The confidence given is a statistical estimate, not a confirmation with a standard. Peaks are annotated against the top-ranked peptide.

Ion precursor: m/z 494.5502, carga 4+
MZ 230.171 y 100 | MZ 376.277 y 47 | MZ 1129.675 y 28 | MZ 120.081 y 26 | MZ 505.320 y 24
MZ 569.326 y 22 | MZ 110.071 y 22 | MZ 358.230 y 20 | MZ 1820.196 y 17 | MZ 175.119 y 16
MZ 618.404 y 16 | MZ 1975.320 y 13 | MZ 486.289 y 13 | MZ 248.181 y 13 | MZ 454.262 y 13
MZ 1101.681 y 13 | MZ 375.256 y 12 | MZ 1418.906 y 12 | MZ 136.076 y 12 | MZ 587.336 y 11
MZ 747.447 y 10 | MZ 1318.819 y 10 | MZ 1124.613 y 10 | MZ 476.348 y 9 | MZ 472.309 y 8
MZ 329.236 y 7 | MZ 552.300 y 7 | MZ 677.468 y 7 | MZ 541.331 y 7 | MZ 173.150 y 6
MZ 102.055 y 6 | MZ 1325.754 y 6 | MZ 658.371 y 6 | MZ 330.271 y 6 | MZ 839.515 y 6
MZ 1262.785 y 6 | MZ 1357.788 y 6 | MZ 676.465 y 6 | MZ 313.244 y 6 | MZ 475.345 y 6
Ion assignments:
102.055 → immonium E
230.171 → tag ion
358.230 → b1
376.277 → y1
486.289 → b2
505.320 → y2
569.326 → b3-H2O
587.336 → b3
618.404 → y3
658.371 → b4
747.447 → y4
1101.681 → a6
1129.675 → b6
1357.788 → b8
Possible identities:
1. (tmt)-QQTANK(tmt)VEIEK(tmt), probability 0.99
Formula: C78[13C]12H154N19[15N]3O26; Error: -0.1 ppm; Bonds covered: 9 of 10; Protein: Rab GTPase-activating protein 1 (RABGAP1, Q9Y3P9); Position in protein: 951-961; Protein's organism: Homo sapiens; Residues the ladder does not order: N5-K6

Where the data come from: The sample under study is from Homo sapiens. Sample details: strain: iPSC line with NKX2-1 GFP and SFTPC tdTomato reporters; material: iPSC-derived alveolar epithelial type 2 cells; genotype: doxycycline-inducible KRAS G12D in AAVS1; extract: whole proteome; tmt mix: doxycycline vs vehicle. The protease used was trypsin. Mass spectrometer used: Q Exactive HF-X. Fragments with a clear isotope pattern were recalculated as singly charged ions.